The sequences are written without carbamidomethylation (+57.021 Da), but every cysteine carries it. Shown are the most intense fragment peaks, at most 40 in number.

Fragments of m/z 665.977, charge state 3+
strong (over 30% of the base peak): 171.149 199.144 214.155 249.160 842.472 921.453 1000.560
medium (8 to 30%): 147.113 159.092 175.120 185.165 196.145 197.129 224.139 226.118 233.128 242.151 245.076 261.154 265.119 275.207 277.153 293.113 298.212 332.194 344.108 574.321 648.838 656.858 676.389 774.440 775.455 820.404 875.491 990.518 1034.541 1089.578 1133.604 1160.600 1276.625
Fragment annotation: 147.113 y(1) +K, 275.207 y(2) +K, 676.389 y(5) +QCI, 775.455 y(6) +V, 1000.560 y(8) +PQ, 1160.600 y(9) +C, 277.153 b(2) +IY, 249.160 a(2), 159.092 Imm-W
Candidate sequences:
1. IYEEWDCPQVQCIKK	fairly high, 90%
Formula: C88H134N22O27S2
Theoretical neutral mass: 1994.9230 Da
Protein: Uncharacterized protein (DPMN_124367, A0A9D4GVG5)
Residues: 503-517
Taxon: Dreissena polymorpha
Precursor neutral mass: 1994.909 Da

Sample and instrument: Species sampled: Dreissena polymorpha. The digest was prepared with trypsin. The data come from Q Exactive.